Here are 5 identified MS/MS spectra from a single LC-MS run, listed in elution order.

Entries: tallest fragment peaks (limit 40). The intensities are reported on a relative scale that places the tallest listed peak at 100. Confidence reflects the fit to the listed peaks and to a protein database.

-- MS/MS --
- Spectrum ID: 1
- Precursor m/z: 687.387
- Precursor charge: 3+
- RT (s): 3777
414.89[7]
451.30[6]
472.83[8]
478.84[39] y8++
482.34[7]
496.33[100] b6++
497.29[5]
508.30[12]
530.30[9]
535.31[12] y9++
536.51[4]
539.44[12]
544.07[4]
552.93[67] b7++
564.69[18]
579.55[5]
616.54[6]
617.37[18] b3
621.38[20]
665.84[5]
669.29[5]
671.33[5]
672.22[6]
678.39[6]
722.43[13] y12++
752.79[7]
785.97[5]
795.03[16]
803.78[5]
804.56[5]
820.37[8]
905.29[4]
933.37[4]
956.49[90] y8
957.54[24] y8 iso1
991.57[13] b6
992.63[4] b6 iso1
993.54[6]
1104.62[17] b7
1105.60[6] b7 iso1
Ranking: {"[+304.2071]-IAQPNYIPTQQDVLR": 0.85}

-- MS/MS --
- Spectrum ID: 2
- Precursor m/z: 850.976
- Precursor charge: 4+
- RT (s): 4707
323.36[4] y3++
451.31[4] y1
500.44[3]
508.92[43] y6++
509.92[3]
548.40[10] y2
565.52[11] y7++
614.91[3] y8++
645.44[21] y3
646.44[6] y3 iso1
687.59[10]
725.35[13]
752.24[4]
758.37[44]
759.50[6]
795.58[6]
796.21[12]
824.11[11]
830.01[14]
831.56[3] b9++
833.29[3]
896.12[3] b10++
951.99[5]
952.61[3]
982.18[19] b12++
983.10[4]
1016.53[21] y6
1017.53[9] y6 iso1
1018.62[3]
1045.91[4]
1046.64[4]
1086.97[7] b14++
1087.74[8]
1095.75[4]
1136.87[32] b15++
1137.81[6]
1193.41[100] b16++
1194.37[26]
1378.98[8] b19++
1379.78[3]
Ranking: {"[+304.2071]-EK[+304.2071]IDPLEVEEGDPIVLPC[+57.0215]NPPK[+304.2071]": 0.90}

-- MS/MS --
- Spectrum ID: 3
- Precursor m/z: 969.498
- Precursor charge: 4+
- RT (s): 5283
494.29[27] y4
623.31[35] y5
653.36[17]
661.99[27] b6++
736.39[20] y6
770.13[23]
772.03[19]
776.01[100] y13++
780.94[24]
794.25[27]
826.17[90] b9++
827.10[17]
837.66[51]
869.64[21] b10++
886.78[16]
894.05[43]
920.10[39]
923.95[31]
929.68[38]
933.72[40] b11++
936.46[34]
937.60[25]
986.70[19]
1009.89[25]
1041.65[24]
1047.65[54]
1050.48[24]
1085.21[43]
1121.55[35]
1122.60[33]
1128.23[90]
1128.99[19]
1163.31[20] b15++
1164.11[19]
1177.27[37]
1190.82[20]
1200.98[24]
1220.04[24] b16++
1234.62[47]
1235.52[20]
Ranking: {"[+304.2071]-K[+304.2071]SQELQSQISQC[+57.0215]NNALENSEELLEFATR": 0.90}

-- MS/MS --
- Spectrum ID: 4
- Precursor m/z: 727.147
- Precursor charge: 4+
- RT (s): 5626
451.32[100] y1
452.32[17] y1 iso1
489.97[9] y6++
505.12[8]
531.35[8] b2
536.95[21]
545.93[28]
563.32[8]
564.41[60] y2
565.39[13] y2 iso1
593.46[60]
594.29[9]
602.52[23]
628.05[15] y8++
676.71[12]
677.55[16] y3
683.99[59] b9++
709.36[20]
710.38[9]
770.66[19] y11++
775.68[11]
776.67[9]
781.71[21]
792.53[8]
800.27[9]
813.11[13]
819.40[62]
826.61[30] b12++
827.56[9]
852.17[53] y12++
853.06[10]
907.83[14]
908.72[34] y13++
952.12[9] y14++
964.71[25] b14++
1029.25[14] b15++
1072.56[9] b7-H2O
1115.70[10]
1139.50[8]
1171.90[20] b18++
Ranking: {"[+304.2071]-IINDDQSLYADVYLEDGLIK[+304.2071]": 0.99}

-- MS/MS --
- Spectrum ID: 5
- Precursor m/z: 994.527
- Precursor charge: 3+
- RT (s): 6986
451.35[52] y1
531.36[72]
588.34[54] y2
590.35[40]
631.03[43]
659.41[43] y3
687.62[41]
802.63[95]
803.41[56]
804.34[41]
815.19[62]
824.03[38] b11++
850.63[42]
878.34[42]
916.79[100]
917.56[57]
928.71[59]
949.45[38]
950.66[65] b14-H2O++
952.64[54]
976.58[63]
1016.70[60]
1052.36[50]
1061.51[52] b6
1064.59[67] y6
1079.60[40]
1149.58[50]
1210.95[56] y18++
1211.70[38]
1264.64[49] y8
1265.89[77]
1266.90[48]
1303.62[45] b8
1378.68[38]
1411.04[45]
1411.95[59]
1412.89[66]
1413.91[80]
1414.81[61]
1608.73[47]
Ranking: {"[+304.2071]-EQLEQELEELTASLFEEAHK[+304.2071]": 0.99}

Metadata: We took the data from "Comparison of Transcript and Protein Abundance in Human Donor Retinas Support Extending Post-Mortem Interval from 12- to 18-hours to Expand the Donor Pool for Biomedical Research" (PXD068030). Organism(s): Homo sapiens. The study tested whether extending the post-mortem interval from 12 to 18 hours changes transcript and protein abundance in human donor retinas. Paired eyes from 7 donors were used: the right eye retina was preserved at 12 hours and the left eye at 18 hours. Proteins were measured by TMTpro 16-plex quantitative proteomics, with all samples in one multiplex split into high-pH fractions. The sample: material: retina (macular punch inferior to fovea); mixed in multiplex: post-mortem interval 12 h and 18 h, 7 donors; fraction: high pH fraction 26% acetonitrile. Enzymatic digestion was performed using trypsin. Which instrument and fragmentation? Orbitrap Eclipse and CID. Fragments were measured at unit resolution, so match them within 0.5 m/z.